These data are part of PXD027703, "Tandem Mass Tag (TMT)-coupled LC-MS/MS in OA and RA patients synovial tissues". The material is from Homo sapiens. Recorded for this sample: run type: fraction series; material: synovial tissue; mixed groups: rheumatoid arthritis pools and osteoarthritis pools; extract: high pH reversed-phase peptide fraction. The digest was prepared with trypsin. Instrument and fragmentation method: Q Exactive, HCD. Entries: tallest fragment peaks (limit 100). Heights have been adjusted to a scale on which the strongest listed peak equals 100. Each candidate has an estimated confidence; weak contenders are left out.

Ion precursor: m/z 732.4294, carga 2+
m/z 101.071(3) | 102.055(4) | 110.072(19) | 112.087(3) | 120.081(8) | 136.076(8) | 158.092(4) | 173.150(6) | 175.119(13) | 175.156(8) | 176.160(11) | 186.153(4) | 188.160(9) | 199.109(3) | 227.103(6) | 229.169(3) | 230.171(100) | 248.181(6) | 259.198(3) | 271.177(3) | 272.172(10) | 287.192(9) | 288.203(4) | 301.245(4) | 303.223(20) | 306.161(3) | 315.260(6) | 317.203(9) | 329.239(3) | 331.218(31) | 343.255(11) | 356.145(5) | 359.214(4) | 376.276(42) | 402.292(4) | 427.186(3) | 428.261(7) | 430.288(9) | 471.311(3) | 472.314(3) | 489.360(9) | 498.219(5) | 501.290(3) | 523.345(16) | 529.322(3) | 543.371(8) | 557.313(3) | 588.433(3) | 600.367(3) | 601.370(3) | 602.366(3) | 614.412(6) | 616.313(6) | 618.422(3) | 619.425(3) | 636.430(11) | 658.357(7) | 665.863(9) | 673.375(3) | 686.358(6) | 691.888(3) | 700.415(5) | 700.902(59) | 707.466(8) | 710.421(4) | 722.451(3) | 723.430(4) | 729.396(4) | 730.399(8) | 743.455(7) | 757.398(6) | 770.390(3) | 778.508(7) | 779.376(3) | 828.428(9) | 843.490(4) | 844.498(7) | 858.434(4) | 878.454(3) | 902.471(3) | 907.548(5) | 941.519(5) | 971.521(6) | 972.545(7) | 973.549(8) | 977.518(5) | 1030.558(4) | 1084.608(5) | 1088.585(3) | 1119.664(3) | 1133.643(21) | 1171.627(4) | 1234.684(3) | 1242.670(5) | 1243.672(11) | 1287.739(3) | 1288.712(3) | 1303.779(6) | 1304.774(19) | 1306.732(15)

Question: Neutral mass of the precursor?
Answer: With 1.00728 as the proton mass, (m/z − 1.00728) × 2 = 1462.844 Da.

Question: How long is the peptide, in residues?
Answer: It contains 9 residues.

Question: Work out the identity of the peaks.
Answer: 376.28 (y1 +K(tmt)), 523.35 (y2 +F), 636.43 (y3 +L), 707.47 (y4 +A), 778.51 (y5 +A), 907.55 (y6 +E), 1133.64 (y8 +PE), 331.22 (b1 +(tmt)-T), 557.31 (b3 +PE), 686.36 (b4 +E), 757.40 (b5 +A), 828.43 (b6 +A), 941.52 (b7 +L), 1088.59 (b8 +F), 618.42 (y3-H2O), 303.22 (a1), 529.32 (a3), 729.40 (a5), 723.43 (precursor-H2O^2), 356.15 (internal PEE), 427.19 (internal PEEA), 498.22 (internal PEEAA), 102.06 (imm(E)), 120.08 (imm(F)), 230.17 (whole tag)

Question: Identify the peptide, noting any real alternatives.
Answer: (tmt)-TPEEAALFK(tmt)
Posterior probability: 99%

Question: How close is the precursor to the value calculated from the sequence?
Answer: A theoretical m/z of 732.4291 puts the error at +0.4 ppm.